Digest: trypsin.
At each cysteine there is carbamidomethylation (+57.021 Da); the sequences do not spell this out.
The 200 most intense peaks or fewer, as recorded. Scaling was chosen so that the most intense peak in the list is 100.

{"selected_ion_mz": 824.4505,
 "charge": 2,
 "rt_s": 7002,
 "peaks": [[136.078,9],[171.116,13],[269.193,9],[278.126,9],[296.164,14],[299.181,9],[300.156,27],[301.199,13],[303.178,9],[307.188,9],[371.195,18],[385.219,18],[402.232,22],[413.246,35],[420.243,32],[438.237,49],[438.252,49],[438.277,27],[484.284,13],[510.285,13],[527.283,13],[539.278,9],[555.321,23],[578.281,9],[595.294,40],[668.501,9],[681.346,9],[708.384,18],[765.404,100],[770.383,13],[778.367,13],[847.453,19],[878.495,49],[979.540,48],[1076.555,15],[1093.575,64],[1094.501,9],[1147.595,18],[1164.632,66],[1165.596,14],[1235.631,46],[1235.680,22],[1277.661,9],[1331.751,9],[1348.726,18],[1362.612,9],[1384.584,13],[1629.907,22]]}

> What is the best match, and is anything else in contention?
AVELAANTLGICFIR, probability 0.99

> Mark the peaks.
171.116 [b2], 300.156 [b3], 413.246 [b4], 484.284 [b5], 555.321 [b6], 578.281 [y4-NH3], 595.294 [y4], 708.384 [y5], 765.404 [y6], 878.495 [y7], 979.540 [y8], 1076.555 [y9-NH3], 1093.575 [y9], 1147.595 [y10-NH3], 1164.632 [y10], 1235.680 [y11], 1348.726 [y12]